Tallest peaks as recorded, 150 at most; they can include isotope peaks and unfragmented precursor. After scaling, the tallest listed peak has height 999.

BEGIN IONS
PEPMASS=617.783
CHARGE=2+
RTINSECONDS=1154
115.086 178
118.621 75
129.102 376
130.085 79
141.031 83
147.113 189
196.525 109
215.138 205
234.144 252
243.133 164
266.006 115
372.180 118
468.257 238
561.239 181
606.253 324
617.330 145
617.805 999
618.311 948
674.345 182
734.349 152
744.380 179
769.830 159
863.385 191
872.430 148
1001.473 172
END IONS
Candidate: IEEEKPDC[Carbamidomethyl]SK [almost certain, 99%]
Formula: C50H83N13O21S
Intensity explained: 37%
Backbone bonds with an ion: 7 of 9
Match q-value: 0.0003
Protein match: Cysteine-rich motor neuron 1 protein (CRIM1, Q9NZV1)
Taxon: Homo sapiens
Assignments: 147.113 (y1), 234.144 (y2), 606.253 (y5), 734.349 (y6), 863.385 (y7), 561.239 (y9++), 243.133 (b2), 372.180 (b3), 129.102 (y1-H2O), 130.085 (y1-NH3), 215.138 (a2)

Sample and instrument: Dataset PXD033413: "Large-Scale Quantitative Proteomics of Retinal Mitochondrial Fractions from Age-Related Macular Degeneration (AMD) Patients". The biological source of the sample is Homo sapiens. Sample conditions: material: retinal pigment epithelium, organelle-enriched fraction; clinical group: early AMD (Minnesota Grading System stage 2). Proteins were subjected to digestion with trypsin. Measured on Orbitrap Fusion Lumos.